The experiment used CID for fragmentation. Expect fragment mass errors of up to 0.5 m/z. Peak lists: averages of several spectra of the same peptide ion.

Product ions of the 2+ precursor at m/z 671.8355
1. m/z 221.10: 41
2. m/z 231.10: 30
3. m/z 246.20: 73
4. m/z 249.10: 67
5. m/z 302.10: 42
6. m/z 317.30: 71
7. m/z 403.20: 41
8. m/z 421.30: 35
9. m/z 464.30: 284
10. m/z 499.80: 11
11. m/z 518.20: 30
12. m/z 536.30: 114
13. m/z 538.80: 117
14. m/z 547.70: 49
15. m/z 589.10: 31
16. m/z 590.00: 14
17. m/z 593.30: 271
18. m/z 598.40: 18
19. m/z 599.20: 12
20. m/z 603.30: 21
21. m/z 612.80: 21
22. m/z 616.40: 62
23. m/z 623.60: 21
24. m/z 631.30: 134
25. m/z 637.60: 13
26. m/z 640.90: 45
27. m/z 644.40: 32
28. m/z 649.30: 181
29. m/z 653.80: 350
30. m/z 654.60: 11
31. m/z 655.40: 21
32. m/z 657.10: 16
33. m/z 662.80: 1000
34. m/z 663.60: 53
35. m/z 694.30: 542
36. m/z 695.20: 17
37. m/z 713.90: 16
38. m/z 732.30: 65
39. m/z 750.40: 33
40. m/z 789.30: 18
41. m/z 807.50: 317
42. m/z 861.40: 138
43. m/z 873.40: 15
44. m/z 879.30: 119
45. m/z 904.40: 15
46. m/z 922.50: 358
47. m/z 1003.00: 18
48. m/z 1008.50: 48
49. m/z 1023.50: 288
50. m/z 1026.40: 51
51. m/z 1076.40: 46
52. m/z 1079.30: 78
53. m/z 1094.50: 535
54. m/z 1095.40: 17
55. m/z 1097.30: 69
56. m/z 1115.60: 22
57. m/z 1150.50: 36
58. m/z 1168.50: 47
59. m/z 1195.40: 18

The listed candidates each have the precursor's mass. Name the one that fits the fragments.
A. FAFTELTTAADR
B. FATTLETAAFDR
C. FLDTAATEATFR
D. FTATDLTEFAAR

D
A count of matched b and y ions gives 4 for A, 7 for B, 4 for C and 21 for D.

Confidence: high
Interpreted peaks: 221.10 (a2); 231.10 (b2-18); 246.20 (y2); 249.10 (b2); 302.10 (b3-18); 317.30 (y3); 403.20 (b4-18); 421.30 (b4); 464.30 (y4); 518.20 (b5-18); 536.30 (b5); 538.80 (y10-18^2+); 547.70 (y10^2+); 593.30 (y5); 631.30 (b6-18); 649.30 (b6); 662.80 (precursor-18^2+); 694.30 (y6); 695.20 (y6 isotope); 732.30 (b7-18); 750.40 (b7); 807.50 (y7); 861.40 (b8-18); 879.30 (b8); 904.40 (y8-18); 922.50 (y8); 1008.50 (b9-18); 1023.50 (y9); 1026.40 (b9); 1094.50 (y10); 1095.40 (y10 isotope); 1150.50 (b11-18); 1168.50 (b11)